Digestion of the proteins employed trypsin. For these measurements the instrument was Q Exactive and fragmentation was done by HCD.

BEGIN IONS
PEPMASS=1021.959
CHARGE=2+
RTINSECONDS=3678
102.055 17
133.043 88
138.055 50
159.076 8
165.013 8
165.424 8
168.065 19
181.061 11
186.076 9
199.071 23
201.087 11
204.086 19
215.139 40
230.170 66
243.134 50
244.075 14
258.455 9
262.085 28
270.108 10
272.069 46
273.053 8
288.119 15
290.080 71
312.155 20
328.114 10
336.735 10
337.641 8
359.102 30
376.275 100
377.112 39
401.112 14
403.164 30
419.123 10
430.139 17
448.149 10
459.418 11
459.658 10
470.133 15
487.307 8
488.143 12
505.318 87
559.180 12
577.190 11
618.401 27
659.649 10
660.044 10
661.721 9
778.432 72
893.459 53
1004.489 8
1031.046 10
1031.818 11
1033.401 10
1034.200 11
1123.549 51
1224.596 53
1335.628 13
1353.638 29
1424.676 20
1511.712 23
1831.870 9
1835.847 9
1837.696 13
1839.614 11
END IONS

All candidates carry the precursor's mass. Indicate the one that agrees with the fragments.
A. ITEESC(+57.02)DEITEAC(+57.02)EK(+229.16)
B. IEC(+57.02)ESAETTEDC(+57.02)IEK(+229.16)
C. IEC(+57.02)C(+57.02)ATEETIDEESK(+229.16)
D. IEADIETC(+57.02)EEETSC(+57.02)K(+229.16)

IEC(+57.02)ESAETTEDC(+57.02)IEK(+229.16), labeled B.

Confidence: very high
Peak identities: 102.06 E immonium; 133.04 C(cam) immonium; 159.08 int SA; 201.09 int AE; 215.14 a2; 230.17 tag ion; 243.13 b2; 262.09 int EC(+57.02)-CO; 270.11 int ESA-H2O; 272.07 int EC(+57.02)-H2O; 288.12 int ESA; 290.08 int EC(+57.02); 359.10 int C(+57.02)ES-H2O; 376.28 y1; 377.11 int C(+57.02)ES; 401.11 int EC(+57.02)E-H2O; 403.16 b3; 419.12 int EC(+57.02)E; 448.15 int C(+57.02)ESA; 487.31 y2-H2O; 505.32 y2; 618.40 y3; 778.43 y4; 893.46 y5; 1004.49 y6-H2O; 1123.55 y7; 1224.60 y8; 1335.63 y9-H2O; 1353.64 y9; 1424.68 y10; 1511.71 y11